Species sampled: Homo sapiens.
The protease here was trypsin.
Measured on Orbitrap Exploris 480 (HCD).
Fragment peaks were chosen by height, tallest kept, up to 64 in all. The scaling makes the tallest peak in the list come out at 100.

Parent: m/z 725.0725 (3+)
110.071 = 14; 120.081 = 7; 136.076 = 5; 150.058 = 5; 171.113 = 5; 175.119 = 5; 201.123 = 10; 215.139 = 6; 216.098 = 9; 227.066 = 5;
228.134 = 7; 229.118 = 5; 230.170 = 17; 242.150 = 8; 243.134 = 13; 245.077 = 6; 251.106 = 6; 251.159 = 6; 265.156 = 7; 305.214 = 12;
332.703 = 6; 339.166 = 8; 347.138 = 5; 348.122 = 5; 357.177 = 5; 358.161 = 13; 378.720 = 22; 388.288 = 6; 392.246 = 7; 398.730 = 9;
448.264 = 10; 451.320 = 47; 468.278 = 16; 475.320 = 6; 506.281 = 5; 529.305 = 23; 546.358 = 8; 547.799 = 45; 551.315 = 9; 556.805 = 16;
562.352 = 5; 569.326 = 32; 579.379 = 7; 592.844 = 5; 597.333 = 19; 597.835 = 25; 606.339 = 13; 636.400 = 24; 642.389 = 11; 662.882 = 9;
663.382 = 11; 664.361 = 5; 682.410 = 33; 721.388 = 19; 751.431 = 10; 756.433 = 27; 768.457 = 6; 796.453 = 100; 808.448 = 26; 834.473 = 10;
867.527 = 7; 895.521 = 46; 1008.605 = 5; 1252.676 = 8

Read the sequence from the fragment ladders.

Given a precursor m/z of 725.0725 and a charge of 3+, the neutral mass equals 2172.196 Da.

From the C-terminus, the y series, with water plus one proton (19.018) as its origin:
y1 451.320: +432.302 = K(+304.21)
y2 579.379: +128.059 = Q
y3 636.400: +57.021 = G
y4 751.431: +115.031 = D
y5 808.448: +57.017 = G
Going from the last y ion to the whole peptide (MH+): 1364.75 = unidentified residues

Here is the b series, read from the N-terminus and starting from a proton (1.007):
b1 468.278: +467.271 = Y with the terminal +304.21
b2 569.326: +101.048 = T
b3 682.410: +113.084 = L/I
b4 796.453: +114.043 = N
b5 895.521: +99.068 = V
b6 1008.605: +113.084 = L/I
b8 1252.676: +244.071 = a gap that may be D + E, or M(+15.99) + P (this step gives no order)

b 1252.676 plus y 808.448 differs from the neutral mass plus two protons by 113.09 = L/I

These singly charged ions give only part of the sequence: (+304.21)-YTLNVL{244.071}LGDGQK(+304.21). Leu and Ile weigh the same, so both are written L.

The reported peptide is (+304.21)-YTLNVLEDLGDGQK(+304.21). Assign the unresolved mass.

The gap of 244.071 is ED, calculated 244.070.
Calculated mass 2172.192 Da; observed 2172.196 Da.

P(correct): 99%
Matched peaks: 451.320 is y1, 579.379 is y2, 636.400 is y3, 751.431 is y4, 808.448 is y5, 468.278 is b1, 569.326 is b2, 682.410 is b3, 796.453 is b4, 895.521 is b5, 1008.605 is b6, 1252.676 is b8, 562.352 is y2-NH3, 551.315 is b2-H2O, 768.457 is a4, 867.527 is a5, 171.113 is internal LG, 201.123 is internal DL-CO, 215.139 is internal TL, 227.066 is internal ED-H2O, 228.134 is internal LN, 229.118 is internal DL, 243.134 is internal LE, 245.077 is internal ED, 358.161 is internal LED, 136.076 is imm(Y), 305.214 is whole tag